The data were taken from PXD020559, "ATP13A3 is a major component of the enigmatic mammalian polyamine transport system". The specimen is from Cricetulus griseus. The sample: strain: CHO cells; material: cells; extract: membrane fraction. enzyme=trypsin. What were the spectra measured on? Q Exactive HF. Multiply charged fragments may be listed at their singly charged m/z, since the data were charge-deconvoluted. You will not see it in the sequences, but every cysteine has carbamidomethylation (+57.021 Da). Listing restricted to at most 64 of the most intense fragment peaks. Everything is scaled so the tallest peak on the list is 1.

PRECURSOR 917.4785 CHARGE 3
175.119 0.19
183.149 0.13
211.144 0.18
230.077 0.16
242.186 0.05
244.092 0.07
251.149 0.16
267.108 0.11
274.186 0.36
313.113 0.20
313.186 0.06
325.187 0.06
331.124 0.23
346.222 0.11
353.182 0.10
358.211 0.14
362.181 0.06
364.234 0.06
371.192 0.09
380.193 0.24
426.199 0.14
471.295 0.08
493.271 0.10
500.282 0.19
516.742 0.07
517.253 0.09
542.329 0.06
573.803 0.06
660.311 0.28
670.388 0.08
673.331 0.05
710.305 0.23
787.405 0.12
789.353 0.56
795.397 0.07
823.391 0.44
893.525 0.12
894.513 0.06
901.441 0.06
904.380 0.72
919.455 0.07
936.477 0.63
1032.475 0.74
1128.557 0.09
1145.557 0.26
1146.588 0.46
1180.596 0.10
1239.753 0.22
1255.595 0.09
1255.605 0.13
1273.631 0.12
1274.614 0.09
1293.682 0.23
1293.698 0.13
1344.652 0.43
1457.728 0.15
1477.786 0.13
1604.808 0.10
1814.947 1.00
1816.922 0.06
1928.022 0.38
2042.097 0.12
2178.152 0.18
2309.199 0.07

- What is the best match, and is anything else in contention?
  * DNTIEHLLPLFLAQLKDECPEVR, firm

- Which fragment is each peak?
  175.119	y1
183.149	int LP-CO
211.144	int LP
230.077	b2
242.186	int LK
251.149	int HL
267.108	int EH
274.186	y2
313.113	b3-H2O
313.186	int LAQ
331.124	b3
358.211	int PLF
362.181	int IEH-H2O
364.234	int HLL
380.193	int IEH
426.199	b4-H2O
471.295	int LPLF
500.282	y4
516.742	y8(2+)
542.329	int PLFLA
660.311	y5
670.388	int PLFLAQ
710.305	b6
789.353	y6
795.397	a7
823.391	b7
904.380	y7
919.455	b8-NH3
936.477	b8
1032.475	y8
1145.557	y9
1255.605	y10-H2O
1293.682	b11
1344.652	y11
1457.728	y12
1477.786	b13
1604.808	y13
1814.947	y15
1928.022	y16
2178.152	y18

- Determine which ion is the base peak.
  Peak at m/z 1814.947, assigned y15: the last 15 residues (PLFLAQLKDECPEVR), charge 1+.

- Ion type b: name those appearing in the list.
  b2, b3, b6, b7, b8, b11 and b13.

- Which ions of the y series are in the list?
  y1, y2, y4, y5, y6, y7, y8, y9, y11, y12, y13, y15, y16 and y18.

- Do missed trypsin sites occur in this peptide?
  The count is 1, after K16.